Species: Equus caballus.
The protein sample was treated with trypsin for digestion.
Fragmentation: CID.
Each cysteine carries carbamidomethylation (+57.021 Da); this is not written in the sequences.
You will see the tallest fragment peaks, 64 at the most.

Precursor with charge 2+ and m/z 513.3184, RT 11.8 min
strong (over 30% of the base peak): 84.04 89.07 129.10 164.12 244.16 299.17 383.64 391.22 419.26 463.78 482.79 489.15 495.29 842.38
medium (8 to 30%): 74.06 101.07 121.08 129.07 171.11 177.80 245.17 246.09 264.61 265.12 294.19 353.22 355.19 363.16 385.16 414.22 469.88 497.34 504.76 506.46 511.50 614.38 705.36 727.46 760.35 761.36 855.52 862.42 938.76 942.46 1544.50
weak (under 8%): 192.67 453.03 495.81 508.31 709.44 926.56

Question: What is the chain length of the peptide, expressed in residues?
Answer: 9 amino acid residues.

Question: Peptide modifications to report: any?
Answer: No modifications to list.

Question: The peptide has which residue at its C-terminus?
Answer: That is lysine (K).

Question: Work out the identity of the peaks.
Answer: 244.16 -> y2 | 614.38 -> y5 | 727.46 -> y6 | 855.52 -> y7 | 926.56 -> y8 | 463.78 -> y8^2+ | 171.11 -> b2 | 299.17 -> b3 | 355.19 -> y3-18 | 419.26 -> y7-18^2+ | 508.31 -> b5-17 | 84.04 -> immonium E-18 | 101.07 -> immonium Q

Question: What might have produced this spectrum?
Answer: VAQILKEPK
Estimated probability: 99%

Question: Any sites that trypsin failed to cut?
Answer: Yes, 1; the enzyme did not cut after K6.